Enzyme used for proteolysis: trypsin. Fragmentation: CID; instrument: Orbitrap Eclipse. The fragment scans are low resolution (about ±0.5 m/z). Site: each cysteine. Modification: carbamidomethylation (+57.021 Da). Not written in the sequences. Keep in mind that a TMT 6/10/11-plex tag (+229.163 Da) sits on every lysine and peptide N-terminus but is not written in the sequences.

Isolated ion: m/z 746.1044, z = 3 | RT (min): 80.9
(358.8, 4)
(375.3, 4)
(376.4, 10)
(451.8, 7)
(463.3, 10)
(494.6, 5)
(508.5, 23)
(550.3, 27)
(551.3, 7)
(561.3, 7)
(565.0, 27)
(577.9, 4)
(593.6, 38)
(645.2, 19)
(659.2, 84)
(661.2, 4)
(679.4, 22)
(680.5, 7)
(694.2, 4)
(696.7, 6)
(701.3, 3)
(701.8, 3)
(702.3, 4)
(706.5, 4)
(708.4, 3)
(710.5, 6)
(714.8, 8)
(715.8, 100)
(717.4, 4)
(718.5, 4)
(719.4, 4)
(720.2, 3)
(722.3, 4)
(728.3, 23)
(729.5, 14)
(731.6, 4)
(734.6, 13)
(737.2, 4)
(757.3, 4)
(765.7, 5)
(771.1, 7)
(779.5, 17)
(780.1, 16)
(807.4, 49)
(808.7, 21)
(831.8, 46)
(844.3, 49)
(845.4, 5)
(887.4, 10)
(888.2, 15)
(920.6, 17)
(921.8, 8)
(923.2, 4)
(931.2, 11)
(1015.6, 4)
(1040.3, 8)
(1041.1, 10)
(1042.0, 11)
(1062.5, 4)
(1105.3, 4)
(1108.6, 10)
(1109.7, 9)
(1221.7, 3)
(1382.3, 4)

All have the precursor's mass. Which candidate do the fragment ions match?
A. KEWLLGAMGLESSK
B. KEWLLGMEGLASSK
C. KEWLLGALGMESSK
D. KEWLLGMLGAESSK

Answer D: KEWLLGMLGAESSK.

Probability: 99%
Ions assigned: 358.8 b2^2; 376.4 y1; 463.3 y2; 508.5 b4^2; 550.3 y3; 551.3 y3 iso1; 565.0 b5^2; 593.6 b6^2; 659.2 b7^2; 679.4 y4; 680.5 y4 iso1; 706.5 b8-H2O^2; 715.8 b8^2; 779.5 b10^2; 807.4 y6; 844.3 b11^2; 887.4 b12^2; 920.6 y7; 921.8 y7 iso1; 931.2 b13^2; 1015.6 b4; 1108.6 y9; 1221.7 y10